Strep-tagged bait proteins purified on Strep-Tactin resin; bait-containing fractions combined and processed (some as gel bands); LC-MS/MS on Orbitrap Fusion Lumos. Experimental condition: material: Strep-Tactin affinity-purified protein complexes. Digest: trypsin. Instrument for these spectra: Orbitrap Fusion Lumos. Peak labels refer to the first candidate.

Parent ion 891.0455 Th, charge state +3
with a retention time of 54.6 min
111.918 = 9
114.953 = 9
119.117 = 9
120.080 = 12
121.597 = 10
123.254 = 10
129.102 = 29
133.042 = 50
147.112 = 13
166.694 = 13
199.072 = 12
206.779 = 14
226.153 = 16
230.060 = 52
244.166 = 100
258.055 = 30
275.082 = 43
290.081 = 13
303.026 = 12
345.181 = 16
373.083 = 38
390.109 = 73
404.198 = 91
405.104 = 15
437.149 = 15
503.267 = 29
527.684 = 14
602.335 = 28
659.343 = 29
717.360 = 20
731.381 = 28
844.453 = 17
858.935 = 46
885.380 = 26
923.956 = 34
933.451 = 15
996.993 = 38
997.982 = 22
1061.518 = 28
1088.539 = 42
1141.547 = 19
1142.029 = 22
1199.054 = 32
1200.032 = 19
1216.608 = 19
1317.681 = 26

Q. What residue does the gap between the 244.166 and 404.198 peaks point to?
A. Delta = 160.032; match: cysteine (C) with carbamidomethylation (residue mass 160.031).

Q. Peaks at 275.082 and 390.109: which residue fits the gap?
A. The gap is 115.027, which matches aspartate (D), residue mass 115.027.

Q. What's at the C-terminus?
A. Lysine, K.

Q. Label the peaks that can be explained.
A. 120.080 Imm-F, 129.102 y1-H2O, 133.042 a1, 147.112 y1, 244.166 y2, 258.055 b2-NH3, 275.082 b2, 290.081 int(C[+57.0215]E), 345.181 int(DTK), 373.083 b3-NH3, 390.109 b3, 404.198 y3, 437.149 int(C[+57.0215]EF), 503.267 y4, 602.335 y5, 659.343 y11(2+), 731.381 y6, 844.453 y7, 858.935 y15(2+), 885.380 precursor-NH3(3+), 996.993 y17(2+), 1061.518 y18(2+), 1088.539 y9, 1199.054 y20(2+), 1216.608 y10, 1317.681 y11

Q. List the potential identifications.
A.
1) C[+57.0215]NDC[+57.0215]EFEGNLDTKDELEVVC[+57.0215]PK | 99%

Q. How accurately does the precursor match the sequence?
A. The theoretical m/z is 891.0489, which gives an error of -3.8 ppm.